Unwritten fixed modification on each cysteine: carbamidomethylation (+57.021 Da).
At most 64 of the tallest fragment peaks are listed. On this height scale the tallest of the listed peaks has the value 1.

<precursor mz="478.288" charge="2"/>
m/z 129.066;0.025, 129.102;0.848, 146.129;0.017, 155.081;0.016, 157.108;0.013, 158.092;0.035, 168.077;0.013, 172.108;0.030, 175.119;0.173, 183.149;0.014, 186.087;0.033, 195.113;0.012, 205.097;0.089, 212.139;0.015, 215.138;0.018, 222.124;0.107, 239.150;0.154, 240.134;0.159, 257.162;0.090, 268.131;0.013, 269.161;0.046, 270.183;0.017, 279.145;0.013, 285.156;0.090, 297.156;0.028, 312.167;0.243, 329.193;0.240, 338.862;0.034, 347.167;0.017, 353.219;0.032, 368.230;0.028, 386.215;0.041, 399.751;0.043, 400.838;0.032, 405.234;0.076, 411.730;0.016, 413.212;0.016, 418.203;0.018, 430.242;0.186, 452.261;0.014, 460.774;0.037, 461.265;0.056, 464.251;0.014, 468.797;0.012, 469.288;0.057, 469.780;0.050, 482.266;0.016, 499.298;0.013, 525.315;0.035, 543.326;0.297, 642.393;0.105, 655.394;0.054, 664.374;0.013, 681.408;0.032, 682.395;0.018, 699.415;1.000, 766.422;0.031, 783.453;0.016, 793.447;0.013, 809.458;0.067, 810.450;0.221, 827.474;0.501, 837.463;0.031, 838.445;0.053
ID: KQGVLTPGR - 99%
Calculated mass: 954.5611 Da
Intensity explained: 68%
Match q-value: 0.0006
Termini: one end was not made by the enzyme
Fragment ions: 155.081 -> PG internal; 157.108 -> y1-H2O; 158.092 -> y1-NH3; 175.119 -> y1; 186.087 -> QG internal; 215.138 -> LT internal; 239.150 -> b2-H2O; 240.134 -> b2-NH3; 257.162 -> b2; 270.183 -> GVL internal; 285.156 -> QGV internal; 297.156 -> b3-NH3; 312.167 -> y3-NH3; 329.193 -> y3; 405.234 -> y8-H2O²⁺; 413.212 -> y4-NH3; 430.242 -> y4; 469.288 -> precursor-H2O²⁺; 469.780 -> precursor-NH3²⁺; 525.315 -> y5-H2O; 543.326 -> y5; 642.393 -> y6; 681.408 -> y7-H2O; 682.395 -> y7-NH3; 699.415 -> y7; 809.458 -> y8-H2O; 810.450 -> y8-NH3; 827.474 -> y8

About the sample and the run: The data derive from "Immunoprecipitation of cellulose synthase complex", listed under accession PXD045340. The biological source of the sample is Arabidopsis thaliana. Experimental condition: material: seedlings; genotype: expressing LTi6b-GFP; treatment: control bait LTi6b-GFP; time: 10 days old; extract: GFP-Trap immunoprecipitation, on-bead trypsin digest. Cleaved with trypsin. Instrument = Q Exactive; fragmentation = HCD.